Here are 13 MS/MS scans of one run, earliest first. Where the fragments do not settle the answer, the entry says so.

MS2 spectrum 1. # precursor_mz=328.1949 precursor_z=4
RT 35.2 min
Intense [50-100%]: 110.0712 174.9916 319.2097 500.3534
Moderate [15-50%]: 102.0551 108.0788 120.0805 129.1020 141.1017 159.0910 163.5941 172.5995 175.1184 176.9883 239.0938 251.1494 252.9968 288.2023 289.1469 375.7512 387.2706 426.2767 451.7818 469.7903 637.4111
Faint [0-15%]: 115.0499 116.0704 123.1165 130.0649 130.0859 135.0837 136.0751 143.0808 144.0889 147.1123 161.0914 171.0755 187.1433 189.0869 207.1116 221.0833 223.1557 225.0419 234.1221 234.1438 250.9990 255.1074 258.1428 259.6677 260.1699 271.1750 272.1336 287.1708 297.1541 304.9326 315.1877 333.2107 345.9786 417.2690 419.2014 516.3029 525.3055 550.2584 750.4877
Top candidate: K[+114.0429]ESTLHLVLR, tentative or K[+114.0429]ESTLHLVIR, tentative
Measured neutral mass: 1308.750 Da
Marked peaks for the leading candidate:
immonium E 102.0551
immonium H 110.0712
y1 175.1184
y2-NH3 271.1750
y2 288.2023
y5²⁺ 319.2097
y6²⁺ 375.7512
y3 387.2706
y7-H2O²⁺ 417.2690
y7²⁺ 426.2767
y8²⁺ 469.7903
y4 500.3534
y9-H2O²⁺ 525.3055
y5 637.4111

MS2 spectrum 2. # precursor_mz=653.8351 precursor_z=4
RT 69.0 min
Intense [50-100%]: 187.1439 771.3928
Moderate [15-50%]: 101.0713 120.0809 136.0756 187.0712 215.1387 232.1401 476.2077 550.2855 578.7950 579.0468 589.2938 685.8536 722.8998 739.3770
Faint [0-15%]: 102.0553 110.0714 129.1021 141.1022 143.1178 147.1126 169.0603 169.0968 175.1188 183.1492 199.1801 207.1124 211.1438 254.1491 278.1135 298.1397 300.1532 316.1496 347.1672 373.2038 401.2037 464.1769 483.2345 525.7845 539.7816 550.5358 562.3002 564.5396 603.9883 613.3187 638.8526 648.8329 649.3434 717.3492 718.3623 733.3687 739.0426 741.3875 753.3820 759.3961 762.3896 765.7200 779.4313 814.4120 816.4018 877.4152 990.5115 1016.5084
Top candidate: EWIPPDQ[+0.9840]QRLIFAGK[+114.0429]QLEDGR isolated at M+1, speculative or EWIPPDQQ[+0.9840]RLIFAGK[+114.0429]QLEDGR isolated at M+1, speculative or EWIPPDQQRLIFAGK[+114.0429]QLEDGR isolated at M+2, speculative
Measured neutral mass: 2611.311 Da (M+1 peak)
Marked peaks for the leading candidate:
immonium Q 101.0713
a1 102.0553
immonium F 120.0809
y1 175.1188
y2 232.1401
y3 347.1672
y4 476.2077
y5 589.2938
y6 717.3492
y8 1016.5084

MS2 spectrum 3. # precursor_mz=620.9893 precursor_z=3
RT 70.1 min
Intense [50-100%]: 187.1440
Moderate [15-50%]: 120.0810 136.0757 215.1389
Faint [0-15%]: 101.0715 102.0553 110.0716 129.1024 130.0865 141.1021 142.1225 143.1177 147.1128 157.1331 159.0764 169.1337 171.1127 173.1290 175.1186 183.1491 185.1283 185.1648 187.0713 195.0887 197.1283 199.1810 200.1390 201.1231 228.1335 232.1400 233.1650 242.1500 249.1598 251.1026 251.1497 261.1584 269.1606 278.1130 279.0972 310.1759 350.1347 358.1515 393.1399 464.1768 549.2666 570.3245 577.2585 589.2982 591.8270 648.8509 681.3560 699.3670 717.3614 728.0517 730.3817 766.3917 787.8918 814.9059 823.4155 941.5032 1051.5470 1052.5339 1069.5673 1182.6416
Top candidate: TLADYDIQK[+114.0429]ESTLHL, good
Modifications: a diglycine remnant of ubiquitin on K9; Monoisotopic mass: 1859.9265 Da; Mass error: +10.5 ppm; Measured neutral mass: 1859.946 Da; Peptide ends: one end was not made by the enzyme
Marked peaks:
immonium Q 101.0715
immonium E 102.0553
immonium H 110.0716
immonium Y 136.0757
internal LA-CO 157.1331
internal AD-CO 159.0764
internal LA 185.1283
internal AD 187.0713
a2 187.1440
b2-H2O 197.1283
b2 215.1389
y4²⁺ 242.1500
internal DY-CO 251.1026
y2-H2O 251.1497
y2 269.1606
internal DY 279.0972
internal ADY 350.1347
y5 570.3245
y9²⁺ 591.8270
y6-H2O 681.3560
y6 699.3670
b13-H2O²⁺ 787.8918
y13-H2O²⁺ 814.9059
y7 941.5032
y8-H2O 1051.5470
y8-NH3 1052.5339
y8 1069.5673
y9 1182.6416

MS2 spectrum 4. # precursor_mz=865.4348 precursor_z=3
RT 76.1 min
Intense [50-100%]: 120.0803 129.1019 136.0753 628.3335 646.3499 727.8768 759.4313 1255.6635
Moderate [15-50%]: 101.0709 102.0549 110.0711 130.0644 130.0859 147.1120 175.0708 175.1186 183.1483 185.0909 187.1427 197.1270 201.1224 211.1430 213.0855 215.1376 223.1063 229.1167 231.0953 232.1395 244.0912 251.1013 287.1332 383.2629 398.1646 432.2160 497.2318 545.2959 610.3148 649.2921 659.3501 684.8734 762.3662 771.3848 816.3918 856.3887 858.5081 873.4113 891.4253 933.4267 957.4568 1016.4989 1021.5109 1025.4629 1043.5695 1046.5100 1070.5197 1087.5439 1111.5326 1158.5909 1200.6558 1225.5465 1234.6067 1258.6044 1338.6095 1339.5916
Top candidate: SSSSVEK[+114.0429]NYELPDGQVITIGAER isolated at M+1, firm
Modifications: a diglycine remnant of ubiquitin on K7; Monoisotopic mass: 2592.2667 Da; Organism: Arabidopsis thaliana; Measured neutral mass: 2593.283 Da (M+1 peak)
Marked peaks:
immonium Q 101.0709
immonium E 102.0549
immonium Y 136.0753
b2 175.0708
y1 175.1186
internal LP-CO 183.1483
internal PD-CO 185.0909
internal IT-CO 187.1427
internal IT-H2O 197.1270
internal VE-CO 201.1224
internal LP 211.1430
internal PD 213.0855
internal IT 215.1376
internal VE 229.1167
b3-H2O 244.0912
y2-NH3 287.1332
internal PDGQ 398.1646
y4 432.2160
internal PDGQV 497.2318
y5 545.2959
internal PDGQVI 610.3148
y12²⁺ 628.3335
y6 646.3499
internal EK[+114.0429]NY 649.2921
y13²⁺ 684.8734
y7 759.4313
y8 858.5081
b8 933.4267
y10 1043.5695
y11 1158.5909
b10 1225.5465
y12 1255.6635
b11 1338.6095

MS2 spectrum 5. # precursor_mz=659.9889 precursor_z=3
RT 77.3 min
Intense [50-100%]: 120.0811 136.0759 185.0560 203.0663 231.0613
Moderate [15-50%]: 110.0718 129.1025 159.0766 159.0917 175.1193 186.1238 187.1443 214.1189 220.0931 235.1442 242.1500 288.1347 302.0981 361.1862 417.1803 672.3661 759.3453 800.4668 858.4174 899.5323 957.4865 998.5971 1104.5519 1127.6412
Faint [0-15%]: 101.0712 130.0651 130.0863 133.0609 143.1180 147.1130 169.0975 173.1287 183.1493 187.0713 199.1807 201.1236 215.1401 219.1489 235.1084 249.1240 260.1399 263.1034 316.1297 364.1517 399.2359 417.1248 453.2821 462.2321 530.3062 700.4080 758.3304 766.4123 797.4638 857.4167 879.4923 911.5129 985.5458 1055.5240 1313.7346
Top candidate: DDADFTWEVVKPLK[+114.0429]SN, firm
Modifications: a diglycine remnant of ubiquitin on K14; Monoisotopic mass: 1976.9480 Da; Mass error: -1.6 ppm; Measured neutral mass: 1976.945 Da; Peptide ends: one end was not made by the enzyme
Marked peaks:
immonium F 120.0811
y1 133.0609
immonium W 159.0917
a2 203.0663
y2 220.0931
b2 231.0613
b3 302.0981
internal DFT 364.1517
b4 417.1248
internal TWE 417.1803
internal PLK[+114.0429] 453.2821
y3 462.2321
y5 672.3661
y6 800.4668
y7 899.5323
y8 998.5971
y9 1127.6412
y10 1313.7346

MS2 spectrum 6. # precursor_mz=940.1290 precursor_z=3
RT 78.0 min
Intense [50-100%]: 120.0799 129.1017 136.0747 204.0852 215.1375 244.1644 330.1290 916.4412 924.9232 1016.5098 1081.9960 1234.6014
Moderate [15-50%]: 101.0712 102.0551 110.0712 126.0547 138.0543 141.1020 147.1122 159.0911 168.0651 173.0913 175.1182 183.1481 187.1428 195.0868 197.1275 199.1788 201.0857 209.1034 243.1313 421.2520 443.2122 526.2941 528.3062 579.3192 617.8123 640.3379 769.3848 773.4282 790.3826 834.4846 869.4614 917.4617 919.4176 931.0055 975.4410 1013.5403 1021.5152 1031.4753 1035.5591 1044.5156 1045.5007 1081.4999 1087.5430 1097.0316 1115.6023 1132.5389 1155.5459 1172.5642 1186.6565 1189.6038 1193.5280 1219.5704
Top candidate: AEEILAK[+114.0429]TPN[+0.9840]GYMLQQFENPANPK, good
Modifications: a diglycine remnant of ubiquitin on K7 and deamidation on N10; Monoisotopic mass: 2817.3643 Da; Mass error: +0.3 ppm; Measured neutral mass: 2817.365 Da
Marked peaks:
immonium Q 101.0712
immonium E 102.0551
immonium F 120.0799
y1-H2O 129.1017
immonium Y 136.0747
y1 147.1122
a2 173.0913
b2 201.0857
internal EI-CO 215.1375
internal EI 243.1313
y2 244.1644
b3 330.1290
b4 443.2122
y5 526.2941
y6 640.3379
y7 769.3848
y13²⁺ 790.3826
b7 869.4614
y8 916.4412
y16²⁺ 924.9232
y17²⁺ 975.4410
b17-H2O²⁺ 1016.5098
y9 1044.5156
b18-NH3²⁺ 1081.4999
b18-NH3²⁺ M+1 1081.9960
y10-NH3 1155.5459
y10 1172.5642

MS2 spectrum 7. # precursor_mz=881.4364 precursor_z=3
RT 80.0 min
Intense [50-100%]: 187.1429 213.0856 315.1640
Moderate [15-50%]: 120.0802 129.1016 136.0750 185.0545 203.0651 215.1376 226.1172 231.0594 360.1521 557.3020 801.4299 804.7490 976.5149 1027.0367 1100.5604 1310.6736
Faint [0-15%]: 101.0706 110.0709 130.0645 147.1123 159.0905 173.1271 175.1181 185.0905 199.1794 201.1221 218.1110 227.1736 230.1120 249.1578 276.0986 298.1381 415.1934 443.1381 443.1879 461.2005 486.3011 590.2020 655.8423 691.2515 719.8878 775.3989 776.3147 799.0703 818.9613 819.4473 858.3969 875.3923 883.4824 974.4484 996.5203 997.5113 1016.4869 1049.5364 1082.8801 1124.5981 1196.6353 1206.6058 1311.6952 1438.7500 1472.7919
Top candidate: unassigned
Measured neutral mass: 2641.287 Da

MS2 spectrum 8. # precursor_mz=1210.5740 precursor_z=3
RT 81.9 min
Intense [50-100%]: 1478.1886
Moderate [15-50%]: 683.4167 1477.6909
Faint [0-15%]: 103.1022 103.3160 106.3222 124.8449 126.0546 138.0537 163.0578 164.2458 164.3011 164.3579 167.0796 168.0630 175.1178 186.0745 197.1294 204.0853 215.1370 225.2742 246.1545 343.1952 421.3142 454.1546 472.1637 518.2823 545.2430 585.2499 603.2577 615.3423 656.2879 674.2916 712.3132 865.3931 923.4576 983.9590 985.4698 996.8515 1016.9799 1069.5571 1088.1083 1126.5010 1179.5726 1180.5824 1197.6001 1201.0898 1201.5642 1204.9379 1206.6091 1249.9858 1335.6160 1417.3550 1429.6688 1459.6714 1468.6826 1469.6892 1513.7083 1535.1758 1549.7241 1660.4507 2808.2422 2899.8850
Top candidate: ESDTGLAPPSQWDLVSDK[+114.0429]Q[+0.9840]MMQEEQPLQVAR isolated at M+1, tentative or ESDTGLAPPSQ[+0.9840]WDLVSDK[+114.0429]QMMQEEQPLQVAR isolated at M+1, speculative or ESDTGLAPPSQWDLVSDK[+114.0429]QMMQEEQPLQVAR isolated at M+2, speculative
Organism: Arabidopsis thaliana; Measured neutral mass: 3628.700 Da (M+1 peak)
Marked peaks for the leading candidate:
y1 175.1178
y2 246.1545
internal TGLA 343.1952
b5-H2O 472.1637
b6-H2O 585.2499
b6 603.2577
b7-H2O 656.2879
b7 674.2916
y6 683.4167
y16²⁺ 1016.9799
y9 1069.5571
y10-NH3 1180.5824
y10 1197.6001
y23²⁺ 1429.6688
y24-NH3²⁺ 1469.6892
y24²⁺ 1478.1886
y25²⁺ 1513.7083

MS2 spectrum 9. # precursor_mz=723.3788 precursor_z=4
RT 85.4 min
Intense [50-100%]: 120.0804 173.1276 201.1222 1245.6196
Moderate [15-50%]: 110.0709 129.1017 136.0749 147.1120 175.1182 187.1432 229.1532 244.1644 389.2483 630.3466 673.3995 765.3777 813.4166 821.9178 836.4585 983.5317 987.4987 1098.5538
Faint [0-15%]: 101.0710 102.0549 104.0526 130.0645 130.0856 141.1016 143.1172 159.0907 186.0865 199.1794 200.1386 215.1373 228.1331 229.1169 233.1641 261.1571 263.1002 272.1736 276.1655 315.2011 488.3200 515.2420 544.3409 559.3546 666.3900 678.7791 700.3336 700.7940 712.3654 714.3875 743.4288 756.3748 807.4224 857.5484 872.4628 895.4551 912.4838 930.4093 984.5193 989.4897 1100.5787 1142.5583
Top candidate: K[+114.0429]AFEEAEKNAPSIIFIDEIDSIAPK isolated at M+1, fair or KAFEEAEK[+114.0429]NAPSIIFIDEIDSIAPK isolated at M+1, speculative
Measured neutral mass: 2889.486 Da (M+1 peak)
Marked peaks for the leading candidate:
immonium E 102.0549
immonium F 120.0804
y1-H2O 129.1017
y1-NH3 130.0856
y1 147.1120
y2 244.1644
y3 315.2011
y6 630.3466
b12-NH3²⁺ 700.3336
y7 743.4288
b13-H2O²⁺ 756.3748
b13²⁺ 765.3777
b14-NH3²⁺ 813.4166
b14²⁺ 821.9178
y8 872.4628
b15²⁺ 895.4551
y9 987.4987
y10 1100.5787

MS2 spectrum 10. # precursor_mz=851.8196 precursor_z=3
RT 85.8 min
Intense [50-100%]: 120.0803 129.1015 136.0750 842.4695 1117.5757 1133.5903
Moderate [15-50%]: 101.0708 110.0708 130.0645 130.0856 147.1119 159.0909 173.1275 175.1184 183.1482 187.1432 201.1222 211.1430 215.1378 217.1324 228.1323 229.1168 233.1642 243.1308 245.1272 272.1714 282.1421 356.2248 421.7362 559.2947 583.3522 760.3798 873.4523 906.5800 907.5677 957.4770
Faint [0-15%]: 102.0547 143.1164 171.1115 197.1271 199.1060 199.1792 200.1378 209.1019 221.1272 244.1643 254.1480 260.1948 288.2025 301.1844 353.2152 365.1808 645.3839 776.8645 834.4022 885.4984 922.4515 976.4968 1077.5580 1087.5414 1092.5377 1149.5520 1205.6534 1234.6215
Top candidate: K[+114.0429]LNLPILPTTTIGSFPQTVELR isolated at M+1, good
Modifications: a diglycine remnant of ubiquitin on K1; Monoisotopic mass: 2551.4374 Da; Measured neutral mass: 2552.437 Da (M+1 peak)
Marked peaks:
immonium Q 101.0708
immonium E 102.0547
immonium F 120.0803
y1 175.1184
y2 288.2025
b2 356.2248
y7²⁺ 421.7362
b4 583.3522
b11-NH3²⁺ 645.3839
y7 842.4695
b7 906.5800
y10 1133.5903

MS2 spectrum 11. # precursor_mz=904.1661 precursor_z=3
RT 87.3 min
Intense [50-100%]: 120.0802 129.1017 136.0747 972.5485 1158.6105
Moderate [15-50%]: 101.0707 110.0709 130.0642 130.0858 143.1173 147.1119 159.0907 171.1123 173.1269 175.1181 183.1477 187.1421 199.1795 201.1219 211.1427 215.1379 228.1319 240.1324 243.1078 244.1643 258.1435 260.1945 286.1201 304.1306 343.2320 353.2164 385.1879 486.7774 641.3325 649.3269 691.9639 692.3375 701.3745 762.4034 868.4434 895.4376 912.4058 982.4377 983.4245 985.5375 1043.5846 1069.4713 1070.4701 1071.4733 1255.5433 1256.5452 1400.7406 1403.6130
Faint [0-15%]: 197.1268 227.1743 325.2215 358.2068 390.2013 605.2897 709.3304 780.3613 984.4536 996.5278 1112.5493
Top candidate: VASIQNQLAALSLK[+114.0429]DAPIIGSFNPK isolated at M+1, fair or VASIQN[+0.9840]QLAALSLK[+114.0429]DAPIIGSFNPK, speculative or VASIQNQ[+0.9840]LAALSLK[+114.0429]DAPIIGSFNPK, speculative
Measured neutral mass: 2709.476 Da (M+1 peak)
Marked peaks for the leading candidate:
immonium Q 101.0707
immonium F 120.0802
y1-H2O 129.1017
y1-NH3 130.0858
a2 143.1173
y1 147.1119
b2 171.1123
b3-H2O 240.1324
y2 244.1643
b3 258.1435
b4-H2O 353.2164
y3 358.2068
y9²⁺ 486.7774
y6 649.3269
y7 762.4034
y9 972.5485
y10 1043.5846
y11 1158.6105
y12 1400.7406

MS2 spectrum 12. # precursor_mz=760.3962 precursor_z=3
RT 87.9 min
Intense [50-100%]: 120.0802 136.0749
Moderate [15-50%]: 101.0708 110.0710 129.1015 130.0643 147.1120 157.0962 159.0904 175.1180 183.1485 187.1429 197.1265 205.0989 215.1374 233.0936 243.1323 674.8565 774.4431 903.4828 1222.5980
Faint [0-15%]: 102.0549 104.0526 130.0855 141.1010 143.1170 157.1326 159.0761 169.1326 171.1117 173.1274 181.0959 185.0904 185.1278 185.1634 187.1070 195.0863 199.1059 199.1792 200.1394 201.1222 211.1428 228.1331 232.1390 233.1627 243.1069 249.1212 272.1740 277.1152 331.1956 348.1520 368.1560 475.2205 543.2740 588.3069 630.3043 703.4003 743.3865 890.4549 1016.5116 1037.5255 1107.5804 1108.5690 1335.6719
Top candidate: TMLELLNQLDGFEASNK[+114.0429]IK isolated at M+1, good or TMLELLN[+0.9840]QLDGFEASNK[+114.0429]IK, speculative
Modifications: a diglycine remnant of ubiquitin on K17; Monoisotopic mass: 2277.1675 Da; Measured neutral mass: 2278.167 Da (M+1 peak)
Marked peaks for the leading candidate:
immonium Q 101.0708
immonium E 102.0549
immonium M 104.0526
immonium F 120.0802
y1-H2O 129.1015
y1-NH3 130.0855
y1 147.1120
a2 205.0989
b2 233.0936
internal FEA 348.1520
b4 475.2205
b5 588.3069
y5 703.4003
y6 774.4431
y7 903.4828
y9 1107.5804
y10 1222.5980
y11 1335.6719

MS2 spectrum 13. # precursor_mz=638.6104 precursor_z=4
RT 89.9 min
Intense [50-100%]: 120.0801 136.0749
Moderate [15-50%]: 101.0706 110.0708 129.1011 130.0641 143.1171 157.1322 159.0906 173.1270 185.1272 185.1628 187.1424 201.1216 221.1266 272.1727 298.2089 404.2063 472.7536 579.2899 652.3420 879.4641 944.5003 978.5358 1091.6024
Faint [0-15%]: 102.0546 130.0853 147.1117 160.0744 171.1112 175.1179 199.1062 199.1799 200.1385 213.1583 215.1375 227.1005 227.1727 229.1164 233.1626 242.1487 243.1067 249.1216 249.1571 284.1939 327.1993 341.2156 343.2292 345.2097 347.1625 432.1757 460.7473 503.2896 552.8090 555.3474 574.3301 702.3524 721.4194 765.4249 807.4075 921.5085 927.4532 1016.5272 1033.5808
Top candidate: HRGEVVEILAK[+114.0429]LFPEYPLPTK isolated at M+1, good
Modifications: a diglycine remnant of ubiquitin on K11; Monoisotopic mass: 2549.4006 Da; Measured neutral mass: 2550.412 Da (M+1 peak)
Marked peaks:
immonium E 102.0546
immonium H 110.0708
immonium F 120.0801
y1-H2O 129.1011
y1-NH3 130.0853
immonium Y 136.0749
y1 147.1117
internal ILA 298.2089
y3-H2O 327.1993
y3 345.2097
b7²⁺ 404.2063
b8²⁺ 460.7473
y8²⁺ 472.7536
b10²⁺ 552.8090
y5 555.3474
internal AK[+114.0429]LF 574.3301
b5 579.2899
b12-H2O²⁺ 721.4194
b7 807.4075
y8 944.5003
b9 1033.5808
y18-H2O²⁺ 1091.6024

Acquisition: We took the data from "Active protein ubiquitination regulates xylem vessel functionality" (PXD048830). The sample was obtained from Arabidopsis thaliana. Sample conditions: material: seedling; treatment: dexamethasone (DEX); dose: 10 uM; time: 6 h; medium: Murashige and Skoog medium; extract: ubiquitin remnant (K-ε-GG) peptide immunoprecipitation. Digestion was done with trypsin. Note that the data were acquired on Q Exactive Plus with HCD fragmentation.